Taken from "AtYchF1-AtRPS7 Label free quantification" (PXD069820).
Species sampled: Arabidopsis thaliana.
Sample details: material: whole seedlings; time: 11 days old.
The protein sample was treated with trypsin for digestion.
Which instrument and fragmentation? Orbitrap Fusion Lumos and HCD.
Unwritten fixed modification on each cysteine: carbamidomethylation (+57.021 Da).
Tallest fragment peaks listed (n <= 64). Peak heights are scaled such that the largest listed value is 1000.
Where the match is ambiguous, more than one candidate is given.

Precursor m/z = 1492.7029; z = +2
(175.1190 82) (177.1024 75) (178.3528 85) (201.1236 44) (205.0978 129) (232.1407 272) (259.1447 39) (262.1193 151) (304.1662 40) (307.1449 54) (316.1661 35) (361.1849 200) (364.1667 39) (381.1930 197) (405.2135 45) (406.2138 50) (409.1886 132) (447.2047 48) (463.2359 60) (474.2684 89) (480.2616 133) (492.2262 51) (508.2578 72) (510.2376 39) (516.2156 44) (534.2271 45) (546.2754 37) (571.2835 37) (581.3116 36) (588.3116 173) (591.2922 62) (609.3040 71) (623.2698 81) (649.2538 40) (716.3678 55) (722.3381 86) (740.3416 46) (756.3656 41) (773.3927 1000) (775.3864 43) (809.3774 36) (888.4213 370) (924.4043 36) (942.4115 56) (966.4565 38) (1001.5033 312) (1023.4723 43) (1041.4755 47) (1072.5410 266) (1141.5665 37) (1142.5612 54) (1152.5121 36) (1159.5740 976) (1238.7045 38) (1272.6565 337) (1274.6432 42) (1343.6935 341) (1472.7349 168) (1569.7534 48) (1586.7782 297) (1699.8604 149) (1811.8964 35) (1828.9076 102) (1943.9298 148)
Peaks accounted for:
175.1190 → y1
232.1407 → y2
361.1849 → y3
474.2684 → y4
588.3116 → y5
716.3678 → y6
773.3927 → y7
888.4213 → y8
1001.5033 → y9
1072.5410 → y10
1159.5740 → y11
1272.6565 → y12
1343.6935 → y13
1472.7349 → y14
1586.7782 → y15
1699.8604 → y16
1828.9076 → y17
1943.9298 → y18
205.0978 → b2
262.1193 → b3
409.1886 → b4
508.2578 → b5
609.3040 → b6
740.3416 → b7
942.4115 → b9
1041.4755 → b10
571.2835 → y5-NH3
756.3656 → y7-NH3
1141.5665 → y11-H2O
1569.7534 → y15-NH3
1811.8964 → y17-NH3
591.2922 → b6-H2O
722.3381 → b7-H2O
1023.4723 → b10-H2O
177.1024 → a2
381.1930 → a4
480.2616 → a5
581.3116 → a6
201.1236 → internal VT
304.1662 → internal GFV
405.2135 → internal GFVT
Best match: GFGFVTMSDVDELNEAISALDGQNLEGR
Confidence in the match: 0.99
Chemical formula: C127H198N34O47S
Explained intensity: 87%
Cleavages seen: 25 of 27
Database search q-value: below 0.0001